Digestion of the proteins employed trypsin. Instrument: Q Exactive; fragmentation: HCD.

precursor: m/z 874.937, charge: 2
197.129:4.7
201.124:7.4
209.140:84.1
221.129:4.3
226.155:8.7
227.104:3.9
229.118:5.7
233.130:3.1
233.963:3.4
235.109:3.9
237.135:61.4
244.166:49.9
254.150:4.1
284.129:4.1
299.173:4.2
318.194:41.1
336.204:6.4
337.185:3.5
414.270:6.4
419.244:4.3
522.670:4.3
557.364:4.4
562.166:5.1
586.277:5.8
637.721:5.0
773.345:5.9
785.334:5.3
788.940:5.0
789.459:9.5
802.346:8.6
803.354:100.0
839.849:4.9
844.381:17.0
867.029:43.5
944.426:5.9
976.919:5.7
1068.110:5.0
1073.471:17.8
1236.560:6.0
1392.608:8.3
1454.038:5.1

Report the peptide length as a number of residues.
15 amino acid residues.

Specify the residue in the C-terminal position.
K, lysine.

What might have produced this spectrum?
1. HVVTFNMDEYVGLPK (99%)

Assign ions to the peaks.
ion	m/z
int(VT)	201.124
a2	209.140
y2-H2O	226.155
b2	237.135
y2	244.166
b3-H2O	318.194
b3	336.204
y4	414.270
b4-H2O	419.244
b8	944.426
b9	1073.471
b12	1392.608

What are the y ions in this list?
y2 and y4.

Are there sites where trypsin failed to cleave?
No missed cleavages.

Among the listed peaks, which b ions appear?
b2, b3, b8, b9 and b12.

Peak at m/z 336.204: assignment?
The peak at m/z 336.204 is b3: the first 3 residues (HVV), charge 1+.